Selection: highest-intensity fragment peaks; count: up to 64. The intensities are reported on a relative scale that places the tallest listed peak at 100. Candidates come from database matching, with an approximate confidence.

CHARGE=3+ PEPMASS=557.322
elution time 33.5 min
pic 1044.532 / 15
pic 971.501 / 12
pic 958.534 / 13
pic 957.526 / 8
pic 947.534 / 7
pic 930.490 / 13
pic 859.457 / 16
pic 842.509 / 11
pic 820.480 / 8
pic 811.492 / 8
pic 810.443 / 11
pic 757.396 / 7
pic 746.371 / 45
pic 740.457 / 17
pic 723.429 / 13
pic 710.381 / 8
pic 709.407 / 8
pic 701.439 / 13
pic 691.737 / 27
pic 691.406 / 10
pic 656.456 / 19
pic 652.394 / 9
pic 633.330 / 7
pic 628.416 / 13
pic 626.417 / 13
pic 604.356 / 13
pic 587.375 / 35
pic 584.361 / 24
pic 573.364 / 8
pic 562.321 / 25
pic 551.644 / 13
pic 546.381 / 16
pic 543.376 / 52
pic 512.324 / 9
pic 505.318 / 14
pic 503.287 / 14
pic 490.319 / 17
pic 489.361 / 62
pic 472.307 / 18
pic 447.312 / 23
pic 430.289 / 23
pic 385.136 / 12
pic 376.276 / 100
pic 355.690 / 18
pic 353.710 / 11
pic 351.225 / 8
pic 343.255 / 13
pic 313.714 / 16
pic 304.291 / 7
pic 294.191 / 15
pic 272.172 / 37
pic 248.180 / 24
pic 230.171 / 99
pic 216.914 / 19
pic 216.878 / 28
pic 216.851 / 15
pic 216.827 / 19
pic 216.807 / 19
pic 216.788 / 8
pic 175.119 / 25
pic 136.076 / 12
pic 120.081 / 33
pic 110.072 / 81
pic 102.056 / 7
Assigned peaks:
376.276 → y1 +K[TMT6plex]
489.361 → y2 +L
626.417 → y3 +H
313.714 → y3²⁺
740.457 → y4 +N
811.492 → y5 +A
343.255 → b1 +[TMT6plex]-L
503.287 → b2 +C[Carbamidomethyl]
746.371 → b4 +EN
859.457 → b5 +I
930.490 → b6 +A
1044.532 → b7 +N
723.429 → y4-NH3
551.644 → parent-NH3³⁺
102.056 → immonium E
110.072 → immonium H
230.171 → intact tag
Proposed sequence: [TMT6plex]-LC[Carbamidomethyl]ENIANHLK[TMT6plex]
Probability: 99%
Molecular formula: C67[13C]8H126N18[15N]2O20S
Share of listed intensity explained: 41%
Bonds covered: 8 of 9
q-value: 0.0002
Measured neutral mass: 1668.944 Da
Order taken from the database: E3-N4

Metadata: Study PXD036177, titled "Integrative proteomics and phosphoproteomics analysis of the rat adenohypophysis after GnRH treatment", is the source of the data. The sample under study is from Rattus norvegicus. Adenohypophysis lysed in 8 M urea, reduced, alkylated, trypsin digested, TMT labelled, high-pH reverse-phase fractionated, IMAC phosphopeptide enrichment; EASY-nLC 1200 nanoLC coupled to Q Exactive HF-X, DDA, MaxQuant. The sample: material: adenohypophysis; multiplexed conditions: negative control and GnRH (gonadorelin) treated. Protease for the digest: trypsin. Fragmentation by HCD.